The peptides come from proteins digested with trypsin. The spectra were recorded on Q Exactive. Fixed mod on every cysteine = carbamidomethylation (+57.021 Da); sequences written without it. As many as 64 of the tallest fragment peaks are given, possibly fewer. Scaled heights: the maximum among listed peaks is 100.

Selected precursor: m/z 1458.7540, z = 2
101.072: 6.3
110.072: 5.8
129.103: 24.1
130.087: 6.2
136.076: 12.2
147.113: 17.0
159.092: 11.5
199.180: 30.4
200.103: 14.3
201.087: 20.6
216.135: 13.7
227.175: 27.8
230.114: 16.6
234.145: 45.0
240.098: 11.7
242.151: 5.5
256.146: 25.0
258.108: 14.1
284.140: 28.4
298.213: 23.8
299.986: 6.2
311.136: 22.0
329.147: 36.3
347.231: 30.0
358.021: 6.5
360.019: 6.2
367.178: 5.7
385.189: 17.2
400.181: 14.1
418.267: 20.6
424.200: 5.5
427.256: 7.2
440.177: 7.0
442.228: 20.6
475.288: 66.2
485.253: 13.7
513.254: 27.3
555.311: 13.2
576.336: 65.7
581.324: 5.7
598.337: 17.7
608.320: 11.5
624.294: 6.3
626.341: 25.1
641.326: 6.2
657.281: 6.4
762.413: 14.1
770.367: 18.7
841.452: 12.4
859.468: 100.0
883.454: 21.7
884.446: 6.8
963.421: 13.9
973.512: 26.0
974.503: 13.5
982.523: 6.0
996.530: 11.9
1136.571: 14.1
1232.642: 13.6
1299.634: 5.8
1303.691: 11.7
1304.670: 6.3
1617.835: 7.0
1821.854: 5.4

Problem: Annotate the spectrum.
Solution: y1 at 147.113 | y2 at 234.145 | y3 at 347.231 | y4 at 418.267 | y5 at 475.288 | y6 at 576.336 | y7 at 762.413 | y8 at 859.468 | y9 at 973.512 | y10 at 1136.571 | y11 at 1299.634 | b2 at 227.175 | b3 at 298.213 | b4 at 427.256 | b5 at 555.311 | b6 at 626.341 | b8 at 883.454 | b9 at 996.530 | b12 at 1303.691 | b15 at 1617.835 | y1-H2O at 129.103 | y1-NH3 at 130.087 | y2-H2O at 216.135 | y8-H2O at 841.452 | a2 at 199.180 | int. QA at 200.103 | int. AE at 201.087 | int. TGA at 230.114 | int. EQ-H2O at 240.098 | int. GAL at 242.151 | int. PW-CO at 256.146 | int. EQ at 258.108 | int. PW at 284.140 | int. AEQ-H2O at 311.136 | int. AEQ at 329.147 | int. PWT-H2O at 367.178 | int. PWT at 385.189 | int. AEQA at 400.181 | int. IAEQ at 442.228 | imm(Q) at 101.072 | imm(H) at 110.072 | imm(Y) at 136.076 | imm(W) at 159.092

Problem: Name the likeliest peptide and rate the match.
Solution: IIAEQAQELVHASNLYYNPWTGALSK (99%)

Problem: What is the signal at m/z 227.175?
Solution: m/z 227.175 = b2; the first 2 residues (II), charge 1+.

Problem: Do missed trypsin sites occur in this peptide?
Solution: It has none.